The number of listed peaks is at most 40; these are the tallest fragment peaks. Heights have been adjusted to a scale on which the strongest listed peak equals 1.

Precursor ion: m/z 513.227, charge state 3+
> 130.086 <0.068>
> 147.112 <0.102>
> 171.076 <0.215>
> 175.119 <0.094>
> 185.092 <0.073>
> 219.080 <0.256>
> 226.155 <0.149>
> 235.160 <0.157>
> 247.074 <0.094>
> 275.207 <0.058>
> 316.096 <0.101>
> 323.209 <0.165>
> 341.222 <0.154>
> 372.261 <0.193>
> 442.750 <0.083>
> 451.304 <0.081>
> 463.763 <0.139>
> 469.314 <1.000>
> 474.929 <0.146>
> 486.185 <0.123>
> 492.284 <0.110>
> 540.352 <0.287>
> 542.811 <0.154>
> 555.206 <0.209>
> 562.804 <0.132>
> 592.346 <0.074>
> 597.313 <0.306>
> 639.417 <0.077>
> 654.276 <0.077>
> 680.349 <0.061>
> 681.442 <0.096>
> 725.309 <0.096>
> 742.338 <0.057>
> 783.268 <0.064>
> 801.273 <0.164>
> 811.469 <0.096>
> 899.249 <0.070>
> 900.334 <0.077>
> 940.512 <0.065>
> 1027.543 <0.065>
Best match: DMS(ph)PSEGDVAPPKK
Assignment confidence: firm
Modified residues: phosphorylation on S3 | Chemical formula: C61H101N16O26PS | Theoretical neutral mass: 1536.6531 Da | Matched intensity: 68% | Backbone bonds with an ion: 11 of 13 | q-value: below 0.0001 | Organism: Mus musculus | Neutral mass: 1536.659 Da
Peak assignments:
ion	m/z
y1-NH3+	130.086
y1+	147.112
int. PS	185.092
a2+	219.080
int. PK	226.155
y4++	235.160
b2+	247.074
y2+	275.207
b3-H3PO4+	316.096
int. PPK	323.209
y3+	372.261
y4-H2O+	451.304
y4+	469.314
int. PSEGD	486.185
y5+	540.352
y11++	562.804
y12-H3PO4++	597.313
y6+	639.417
b8-H3PO4+	801.273
y8+	811.469
b8+	899.249
b9-H3PO4+	900.334
y9+	940.512
y10+	1027.543

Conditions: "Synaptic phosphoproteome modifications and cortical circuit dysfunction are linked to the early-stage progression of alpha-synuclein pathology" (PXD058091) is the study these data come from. Derived from Mus musculus. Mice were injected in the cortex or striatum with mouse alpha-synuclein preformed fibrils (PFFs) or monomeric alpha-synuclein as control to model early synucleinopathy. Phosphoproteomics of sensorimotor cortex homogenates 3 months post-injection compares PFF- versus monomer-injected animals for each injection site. Recorded for this sample: strain: C57; material: sensorimotor cortex homogenate; treatment: alpha-synuclein preformed fibrils; time: 3 months post-injection; extract: phosphopeptide enrichment (PolyMAC). Proteolysis: trypsin. Instrument and fragmentation method: Orbitrap Fusion Lumos, HCD.